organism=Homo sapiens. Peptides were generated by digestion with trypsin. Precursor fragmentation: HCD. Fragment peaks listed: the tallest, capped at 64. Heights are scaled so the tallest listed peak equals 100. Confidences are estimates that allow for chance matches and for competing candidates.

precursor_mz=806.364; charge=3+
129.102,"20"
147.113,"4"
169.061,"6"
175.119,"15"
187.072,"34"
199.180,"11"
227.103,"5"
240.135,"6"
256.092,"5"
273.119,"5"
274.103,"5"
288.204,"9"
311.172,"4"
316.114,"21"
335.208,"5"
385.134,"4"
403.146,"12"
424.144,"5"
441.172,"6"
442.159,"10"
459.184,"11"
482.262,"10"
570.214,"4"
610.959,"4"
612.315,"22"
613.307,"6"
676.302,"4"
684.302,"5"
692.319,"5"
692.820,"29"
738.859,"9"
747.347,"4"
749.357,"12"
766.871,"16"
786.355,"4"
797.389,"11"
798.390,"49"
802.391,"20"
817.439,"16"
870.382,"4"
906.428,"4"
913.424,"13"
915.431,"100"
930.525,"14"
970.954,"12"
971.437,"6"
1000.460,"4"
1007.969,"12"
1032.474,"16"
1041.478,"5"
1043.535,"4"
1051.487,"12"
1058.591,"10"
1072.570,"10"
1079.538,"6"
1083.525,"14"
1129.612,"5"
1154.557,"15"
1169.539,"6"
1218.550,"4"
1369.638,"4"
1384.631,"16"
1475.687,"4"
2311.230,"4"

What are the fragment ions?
{"175.119": "y1", "612.315": "y5", "798.390": "y6", "913.424": "y7", "1083.525": "y9", "1154.557": "y10", "1475.687": "y13", "766.871": "y14++", "802.391": "y15++", "915.431": "y17++", "1007.969": "y19++", "1051.487": "y20++", "187.072": "b2", "316.114": "b3", "403.146": "b4", "906.428": "y17-H2O++", "970.954": "y18-NH3++", "169.061": "b2-H2O", "385.134": "b4-H2O", "442.159": "b5-H2O", "570.214": "b6-H2O", "227.103": "internal-PE", "256.092": "internal-GES-H2O", "273.119": "internal-SGQ", "274.103": "internal-GES"}

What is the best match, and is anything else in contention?
(ac)-SGESGQPEAGPSHAGLDWPNPER (almost certain)